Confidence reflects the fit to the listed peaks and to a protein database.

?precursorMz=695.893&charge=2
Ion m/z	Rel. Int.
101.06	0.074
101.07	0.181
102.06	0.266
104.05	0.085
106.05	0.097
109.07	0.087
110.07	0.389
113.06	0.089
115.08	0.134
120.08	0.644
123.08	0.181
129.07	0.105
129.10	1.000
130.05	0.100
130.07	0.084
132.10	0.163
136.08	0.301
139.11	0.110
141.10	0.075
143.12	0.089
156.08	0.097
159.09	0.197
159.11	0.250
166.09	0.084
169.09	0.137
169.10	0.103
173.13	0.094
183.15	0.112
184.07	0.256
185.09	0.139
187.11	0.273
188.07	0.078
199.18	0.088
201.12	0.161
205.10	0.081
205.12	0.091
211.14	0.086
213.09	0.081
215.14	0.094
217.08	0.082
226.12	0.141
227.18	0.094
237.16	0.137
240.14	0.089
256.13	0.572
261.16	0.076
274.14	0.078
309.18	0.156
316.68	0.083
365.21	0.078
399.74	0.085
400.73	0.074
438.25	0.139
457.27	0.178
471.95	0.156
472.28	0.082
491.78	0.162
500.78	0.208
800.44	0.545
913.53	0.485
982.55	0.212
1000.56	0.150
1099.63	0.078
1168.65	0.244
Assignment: [Acetyl]-AAPRPPPAISVSVS (confident)
Mods: acetylation on the N-terminus; Calculated mass: 1389.7616 Da; Explained intensity: 29%; Bond coverage: 9 of 13; Source protein: Zyxin (Zyx, Q62523); Residues: 2-15; Protein's organism: Mus musculus
Annotated peaks: 800.44 b8, 913.53 b9, 187.11 y2-18, 1168.65 b12-18, 982.55 b10-18, 500.78 b10^2, 457.27 b9^2, 491.78 b10-18^2, 1000.56 b10, 185.09 b2, 438.25 b4, 106.05 y1, 205.12 y2, 274.14 y3-18, 1099.63 b11, 365.21 b7^2, 400.73 b8^2

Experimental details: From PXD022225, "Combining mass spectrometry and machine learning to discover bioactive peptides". Sample species: Mus musculus. Recorded for this sample: material: brain; strain: C57BL/KS; genotype: Lepr db/+; health: lean control; time: age 15 weeks. The analysis was done without digesting the sample with a protease. The spectra were recorded with HCD fragmentation.